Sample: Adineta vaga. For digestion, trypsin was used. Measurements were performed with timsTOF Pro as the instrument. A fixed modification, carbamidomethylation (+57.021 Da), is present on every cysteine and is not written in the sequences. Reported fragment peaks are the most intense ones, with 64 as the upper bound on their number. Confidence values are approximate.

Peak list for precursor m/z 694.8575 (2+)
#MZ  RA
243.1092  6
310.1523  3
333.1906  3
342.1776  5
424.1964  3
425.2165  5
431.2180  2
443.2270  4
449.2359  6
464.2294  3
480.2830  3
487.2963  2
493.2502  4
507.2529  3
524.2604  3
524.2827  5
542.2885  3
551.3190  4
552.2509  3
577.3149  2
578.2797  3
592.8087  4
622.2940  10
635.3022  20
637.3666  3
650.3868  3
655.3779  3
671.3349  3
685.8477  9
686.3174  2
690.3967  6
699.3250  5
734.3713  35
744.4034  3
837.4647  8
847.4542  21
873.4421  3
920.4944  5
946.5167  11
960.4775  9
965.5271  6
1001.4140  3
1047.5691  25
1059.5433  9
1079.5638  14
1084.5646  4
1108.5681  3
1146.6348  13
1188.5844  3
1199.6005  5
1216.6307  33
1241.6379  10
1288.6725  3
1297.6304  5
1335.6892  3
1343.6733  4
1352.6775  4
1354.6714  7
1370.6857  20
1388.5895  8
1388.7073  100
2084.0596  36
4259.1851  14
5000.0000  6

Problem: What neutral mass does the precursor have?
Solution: 1387.700 Da, calculated as (m/z − 1.00728) × 2.

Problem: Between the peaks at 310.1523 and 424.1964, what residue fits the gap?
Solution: The residue matching the gap of 114.0441 is asparagine (N), residue mass 114.0429.

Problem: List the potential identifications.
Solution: TAHNQFLIMASR [very strong]

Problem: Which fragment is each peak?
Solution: 310.1523 (b3+), 333.1906 (y3+), 424.1964 (b4+), 464.2294 (y4+), 524.2604 (a5+), 552.2509 (b5+), 577.3149 (y5+), 685.8477 (precursor-H2O++), 690.3967 (y6+), 699.3250 (b6+), 837.4647 (y7+), 965.5271 (y8+), 1079.5638 (y9+), 1199.6005 (y10-NH3+), 1216.6307 (y10+), 1388.7073 (precursor+)
Looks chimeric with: NQVTVLVGETGSGK [z=2] - 243.1092 (b2+), 342.1776 (b3+), 443.2270 (b4+), 449.2359 (y5+), 578.2797 (y6+), 635.3022 (y7+), 655.3779 (b6+), 734.3713 (y8+), 847.4542 (y9+), 1047.5691 (y11+), 1146.6348 (y12+)